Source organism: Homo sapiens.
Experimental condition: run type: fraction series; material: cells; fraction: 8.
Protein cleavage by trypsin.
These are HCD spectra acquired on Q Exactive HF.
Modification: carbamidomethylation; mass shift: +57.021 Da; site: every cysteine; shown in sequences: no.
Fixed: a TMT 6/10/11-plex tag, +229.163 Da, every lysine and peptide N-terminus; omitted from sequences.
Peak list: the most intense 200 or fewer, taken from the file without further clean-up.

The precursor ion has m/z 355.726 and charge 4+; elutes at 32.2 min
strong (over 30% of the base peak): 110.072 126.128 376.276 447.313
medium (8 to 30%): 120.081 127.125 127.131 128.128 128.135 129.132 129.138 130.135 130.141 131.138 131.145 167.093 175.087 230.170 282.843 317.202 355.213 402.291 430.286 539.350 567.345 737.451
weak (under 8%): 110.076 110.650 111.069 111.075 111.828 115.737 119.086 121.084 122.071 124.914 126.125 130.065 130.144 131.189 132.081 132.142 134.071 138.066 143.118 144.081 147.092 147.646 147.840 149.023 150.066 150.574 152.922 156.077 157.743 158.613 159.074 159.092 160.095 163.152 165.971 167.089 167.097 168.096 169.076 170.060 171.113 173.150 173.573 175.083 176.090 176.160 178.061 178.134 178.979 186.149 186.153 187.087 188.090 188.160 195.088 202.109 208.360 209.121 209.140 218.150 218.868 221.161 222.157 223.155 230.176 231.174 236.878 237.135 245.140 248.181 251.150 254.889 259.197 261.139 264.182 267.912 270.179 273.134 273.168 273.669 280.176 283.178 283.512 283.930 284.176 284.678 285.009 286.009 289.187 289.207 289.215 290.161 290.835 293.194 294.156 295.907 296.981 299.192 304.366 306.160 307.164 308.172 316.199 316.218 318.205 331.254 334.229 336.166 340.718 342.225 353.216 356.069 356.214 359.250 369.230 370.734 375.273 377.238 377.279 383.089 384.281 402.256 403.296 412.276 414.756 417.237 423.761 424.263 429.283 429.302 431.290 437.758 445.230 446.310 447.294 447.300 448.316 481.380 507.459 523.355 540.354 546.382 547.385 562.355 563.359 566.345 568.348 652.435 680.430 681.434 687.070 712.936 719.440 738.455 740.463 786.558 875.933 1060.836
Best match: SLHLGHVAK [0.99]
PTMs: only the fixed ones
Elemental formula: C59[13C]8H112N16[15N]2O15
Calculated monoisotopic mass: 1418.8764 Da
Matched intensity: 73%
Backbone bonds with an ion: 8 of 8
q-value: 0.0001
Protein match: ATP-dependent DNA helicase DDX31 (DDX31, Q9H8H2)
Neutral mass: 1418.875 Da
Explained peaks:
mz,ion
110.072,imm H
126.125,tag reporter
126.128,tag reporter
127.125,tag reporter
127.131,tag reporter
128.128,tag reporter
128.135,tag reporter
129.132,tag reporter
129.138,tag reporter
130.135,tag reporter
130.141,tag reporter
130.144,tag reporter
131.138,tag reporter
131.145,tag reporter
143.118,internal-LG-CO
167.093,internal-GH-CO
168.096,internal-GH-CO M+1
171.113,internal-LG
195.088,internal-GH
209.140,internal-HV-CO
223.155,internal-LH-CO
230.170,tag ion
231.174,tag ion M+1
237.135,internal-HV
251.150,internal-LH
284.176,b3++
284.678,b3++ M+1
289.207,a1
294.156,internal-GHV
308.172,internal-HLG
317.202,b1
318.205,b1 M+1
340.718,b4++
342.225,y4++
359.250,y1-NH3
369.230,b5++
370.734,y5++
376.276,y1
377.279,y1 M+1
402.291,a2
403.296,a2 M+1
412.276,b2-H2O
429.302,y2-H2O
430.286,b2
431.290,b2 M+1
437.758,b6++
445.230,internal-HLGH
447.313,y2
448.316,y2 M+1
539.350,a3
540.354,a3 M+1
546.382,y3
547.385,y3 M+1
567.345,b3
568.348,b3 M+1
652.435,a4
680.430,b4
681.434,b4 M+1
719.440,b5-H2O
737.451,b5
738.455,b5 M+1
740.463,y5